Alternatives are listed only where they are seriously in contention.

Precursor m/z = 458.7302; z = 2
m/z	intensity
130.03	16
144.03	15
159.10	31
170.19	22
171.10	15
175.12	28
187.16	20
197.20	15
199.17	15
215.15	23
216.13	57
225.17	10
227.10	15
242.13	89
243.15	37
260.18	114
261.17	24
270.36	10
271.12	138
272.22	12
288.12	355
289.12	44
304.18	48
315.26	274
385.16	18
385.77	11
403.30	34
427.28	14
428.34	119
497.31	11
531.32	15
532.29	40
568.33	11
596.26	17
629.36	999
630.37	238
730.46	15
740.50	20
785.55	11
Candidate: WTPEVER (confidence 0.99)
Elemental formula: C41H61N11O13 | Calculated monoisotopic mass: 915.4450 Da | Mass error: +0.9 ppm | Intensity explained: 76% | Bonds covered: 5 of 6 | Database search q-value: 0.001 | From protein: Alginate export domain-containing protein (MXAN_0219, Q1DFS2) | Precursor neutral mass: 915.446 Da | Residues the ladder does not order: W1-T2
Annotated peaks:
629.36 y(5)
288.12 b(2)
315.26 y(5) 2+
630.37 y(5) isotope
271.12 b(2)-NH3
260.18 a(2)
304.18 y(2)
532.29 y(4)
403.30 y(3)
175.12 y(1)

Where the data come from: Cell envelopes isolated by mechanical breakage and differential centrifugation, Triton X-100 autolysis, ultracentrifugation, CsCl and sucrose gradients; nozzle-enriched fractions or SDS-PAGE bands trypsin-digested; label-free LC-MS/MS on Orbitrap Elite. Sample details: organism: Microcoleus autumnalis (Phormidium autumnale); material: cell envelope. The peptides come from proteins digested with trypsin. Note that the data were acquired on LTQ Orbitrap Elite with CID fragmentation. Low-resolution MS/MS; allow 0.5 m/z on fragment masses.